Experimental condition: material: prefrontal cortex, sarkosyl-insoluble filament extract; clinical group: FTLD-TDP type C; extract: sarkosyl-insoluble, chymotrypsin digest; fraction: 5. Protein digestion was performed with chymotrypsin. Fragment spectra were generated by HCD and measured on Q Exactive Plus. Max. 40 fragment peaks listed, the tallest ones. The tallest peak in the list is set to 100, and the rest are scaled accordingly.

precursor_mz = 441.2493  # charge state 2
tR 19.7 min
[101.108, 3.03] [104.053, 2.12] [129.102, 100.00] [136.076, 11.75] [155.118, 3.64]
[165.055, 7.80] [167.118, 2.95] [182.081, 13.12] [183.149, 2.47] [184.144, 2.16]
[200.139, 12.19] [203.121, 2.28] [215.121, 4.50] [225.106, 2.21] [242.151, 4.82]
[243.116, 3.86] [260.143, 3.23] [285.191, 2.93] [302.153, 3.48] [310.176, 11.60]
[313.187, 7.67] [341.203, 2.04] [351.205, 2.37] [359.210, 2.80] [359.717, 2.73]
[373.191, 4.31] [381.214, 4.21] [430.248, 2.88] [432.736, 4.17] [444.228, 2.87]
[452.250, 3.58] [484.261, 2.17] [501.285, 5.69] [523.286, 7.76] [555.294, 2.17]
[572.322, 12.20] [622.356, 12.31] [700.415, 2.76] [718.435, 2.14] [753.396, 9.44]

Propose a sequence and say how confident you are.
KMVAAAKY
Probability: 99%

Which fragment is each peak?
mz,ion
182.08,y1
310.18,y2
381.21,y3
452.25,y4
523.29,y5
622.36,y6
753.40,y7
260.14,b2
359.21,b3
430.25,b4
501.29,b5
572.32,b6
700.42,b7
243.12,b2-17
341.20,b3-18
484.26,b5-17
555.29,b6-17
101.11,a1
432.74,prec-17(2+)
200.14,int. AK
242.15,int. VAA
302.15,int. MVA
313.19,int. VAAA
373.19,int. MVAA
104.05,immonium M
136.08,immonium Y

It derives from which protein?
ATP synthase F(1) complex subunit gamma, mitochondrial (ATP5F1C, P36542), residues 49 to 56.

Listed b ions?
b2, b3, b4, b5, b6 and b7.

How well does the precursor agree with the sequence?
Referenced to the computed m/z of 441.2493, the error is 0.0 ppm.

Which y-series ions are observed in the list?
y1, y2, y3, y4, y5, y6 and y7.